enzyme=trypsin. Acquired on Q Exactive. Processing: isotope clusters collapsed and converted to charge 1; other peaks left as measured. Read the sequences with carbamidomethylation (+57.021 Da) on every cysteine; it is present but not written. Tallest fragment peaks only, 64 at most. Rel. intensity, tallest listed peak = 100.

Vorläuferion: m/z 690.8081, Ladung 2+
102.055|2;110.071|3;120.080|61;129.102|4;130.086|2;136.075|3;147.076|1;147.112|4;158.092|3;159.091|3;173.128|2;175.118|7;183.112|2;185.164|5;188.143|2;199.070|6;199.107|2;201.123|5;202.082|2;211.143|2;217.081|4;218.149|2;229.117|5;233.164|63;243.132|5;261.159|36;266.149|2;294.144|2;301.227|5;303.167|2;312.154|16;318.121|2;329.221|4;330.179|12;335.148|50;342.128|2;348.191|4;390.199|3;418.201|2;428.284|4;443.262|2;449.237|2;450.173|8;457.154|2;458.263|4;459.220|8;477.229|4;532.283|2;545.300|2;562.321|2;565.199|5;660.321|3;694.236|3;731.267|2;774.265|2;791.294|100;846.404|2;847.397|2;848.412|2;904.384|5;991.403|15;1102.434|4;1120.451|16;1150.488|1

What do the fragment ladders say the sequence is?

For the precursor at m/z 690.8081 in charge state 2+, the neutral mass is 1379.602 Da.

We read the y series from the C-terminus, starting from water plus a proton (19.018):
y1 175.118: +156.100 = R
y2 335.148: +160.030 = C(+57.02)
y3 450.173: +115.025 = D
y4 565.199: +115.026 = a gap consistent with D
y5 694.236: +129.037 = E
y6 791.294: +97.058 = P
y7 904.384: +113.090 = L/I
y8 991.403: +87.019 = S
y9 1120.451: +129.048 = E
Interval from the last y ion to the full peptide (MH+): 260.16 = a mass that would fit F + L/I

Reading the b ions from the N-terminus, with a proton (1.007) as the start:
b2 261.159: +260.152 = a mass that would fit F + L/I
b3 390.199: +129.040 = E
b4 477.229: +87.030 = S

Combined: <gap 260.152>ESLPE<gap 115.026>DCR. These steps give only the mass of each gap. L stands for leucine or isoleucine, which have the same mass.

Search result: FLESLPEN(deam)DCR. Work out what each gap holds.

260.152: FL, 260.152 by calculation
115.026: N(deam), 115.027 by calculation
Peptide mass: 1379.603 Da (calculated).

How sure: 99%
Explained peaks: y(1) +R at 175.118; y(2) +C at 335.148; y(3) +D at 450.173; y(4) +N(deam) at 565.199; y(5) +E at 694.236; y(6) +P at 791.294; y(7) +L at 904.384; y(8) +S at 991.403; y(9) +E at 1120.451; b(2) +FL at 261.159; b(3) +E at 390.199; b(4) +S at 477.229; y(1)-17 at 158.092; y(2)-17 at 318.121; y(6)-17 at 774.265; y(9)-18 at 1102.434; b(4)-18 at 459.220; a(2) at 233.164; a(4) at 449.237; int SL-28 at 173.128; int SL-18 at 183.112; int ES-18 at 199.070; int SL at 201.123; int LP at 211.143; int ES at 217.081; int LE at 243.132; int PEN(deam) at 342.128; int PEN(deam)D at 457.154; Imm-E at 102.055; Imm-F at 120.080